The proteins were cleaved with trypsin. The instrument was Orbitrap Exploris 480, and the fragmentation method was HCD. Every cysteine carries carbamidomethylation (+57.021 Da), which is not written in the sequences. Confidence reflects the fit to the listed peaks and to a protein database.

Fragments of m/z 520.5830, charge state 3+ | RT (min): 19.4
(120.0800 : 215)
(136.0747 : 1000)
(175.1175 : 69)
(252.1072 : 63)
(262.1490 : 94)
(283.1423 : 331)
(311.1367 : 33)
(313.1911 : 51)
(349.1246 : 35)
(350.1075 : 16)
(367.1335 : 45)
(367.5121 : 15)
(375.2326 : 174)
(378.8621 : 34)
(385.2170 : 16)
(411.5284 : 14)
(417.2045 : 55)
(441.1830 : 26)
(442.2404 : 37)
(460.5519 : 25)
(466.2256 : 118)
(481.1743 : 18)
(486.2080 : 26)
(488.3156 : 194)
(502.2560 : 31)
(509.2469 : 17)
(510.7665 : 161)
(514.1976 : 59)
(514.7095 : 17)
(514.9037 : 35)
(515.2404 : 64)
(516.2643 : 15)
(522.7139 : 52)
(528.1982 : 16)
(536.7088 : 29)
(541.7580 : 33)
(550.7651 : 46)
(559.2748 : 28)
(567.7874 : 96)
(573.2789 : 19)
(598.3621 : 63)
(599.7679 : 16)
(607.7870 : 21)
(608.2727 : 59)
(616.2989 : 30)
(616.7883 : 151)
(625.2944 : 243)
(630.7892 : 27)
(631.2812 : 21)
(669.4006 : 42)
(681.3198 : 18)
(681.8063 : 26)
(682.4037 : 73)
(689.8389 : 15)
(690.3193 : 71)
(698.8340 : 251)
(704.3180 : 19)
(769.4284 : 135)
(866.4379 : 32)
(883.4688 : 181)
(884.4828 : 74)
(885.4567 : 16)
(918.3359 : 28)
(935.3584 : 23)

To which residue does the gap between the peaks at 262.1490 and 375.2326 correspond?
A residue mass of 113.0841, that of leucine or isoleucine (L/I), matches the observed gap of 113.0836.

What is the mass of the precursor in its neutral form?
1558.727 Da, obtained as 3 × (m/z − 1.00728).

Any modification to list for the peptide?
Nope.

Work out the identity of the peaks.
136.0747: imm Y | 283.1423: a2 | 698.8340: y12^2 | 625.2944: y11^2 | 120.0800: imm F | 488.3156: y4 | 883.4688: y8 | 375.2326: y3 | 510.7665: y9^2 | 616.7883: y11-NH3^2 | 769.4284: y7 | 466.2256: y12^3 | 567.7874: y10^2 | 262.1490: y2 | 690.3193: y12-NH3^2 | 175.1175: y1 | 515.2404: precursor-NH3^3 13C | 252.1072: internal NH | 514.1976: internal FDNH | 417.2045: y11^3 | 313.1911: y5^2 | 367.1335: internal DNH | 442.2404: y8^2 | 514.9037: precursor-NH3^3 | 378.8621: y10^3 | 311.1367: b2 | 866.4379: y8-NH3 | 502.2560: y9-NH3^2 | 616.2989: y11-H2O^2 | 536.7088: b9^2 | 559.2748: y10-NH3^2 | 918.3359: b8-NH3 | 935.3584: b8 | 481.1743: internal DNHN | 528.1982: b9-NH3^2 | 385.2170: y7^2

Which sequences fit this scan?
YFDNHNSGHLISR, probability 0.99